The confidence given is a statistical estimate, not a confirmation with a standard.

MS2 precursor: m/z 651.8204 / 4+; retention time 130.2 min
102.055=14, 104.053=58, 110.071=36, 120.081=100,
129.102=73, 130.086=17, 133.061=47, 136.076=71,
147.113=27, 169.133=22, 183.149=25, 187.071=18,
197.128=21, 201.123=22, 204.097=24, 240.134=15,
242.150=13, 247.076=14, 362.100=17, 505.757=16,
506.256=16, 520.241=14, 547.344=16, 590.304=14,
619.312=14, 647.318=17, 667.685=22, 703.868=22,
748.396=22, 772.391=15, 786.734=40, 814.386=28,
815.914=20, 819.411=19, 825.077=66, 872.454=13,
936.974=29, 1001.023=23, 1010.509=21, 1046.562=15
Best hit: MDDLEKELSHLNREFETLQEK 99%
Error: -0.5 ppm; Matched intensity: 63%; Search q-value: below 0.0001; Observed mass: 2603.252 Da
Identified fragments: [(102.055, "imm E"), (104.053, "imm M"), (110.071, "imm H"), (120.081, "imm F"), (129.102, "y1-H2O"), (130.086, "y1-NH3"), (147.113, "y1"), (201.123, "int. LS"), (242.150, "int. LQ"), (247.076, "b2"), (362.100, "b3"), (590.304, "y9 2+"), (647.318, "y10 2+"), (667.685, "y16 3+"), (703.868, "y11 2+"), (748.396, "y18 3+"), (772.391, "y12 2+"), (786.734, "y19 3+"), (815.914, "y13 2+"), (825.077, "y20 3+"), (872.454, "y14 2+"), (936.974, "y15 2+"), (1001.023, "y16 2+")]

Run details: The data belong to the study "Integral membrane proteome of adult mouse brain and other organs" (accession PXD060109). Origin (species): Mus musculus. Sample conditions: genotype: wild type; material: lung; extract: integral membrane fraction (carbonate-extracted); time: adult. The peptides result from digestion with trypsin.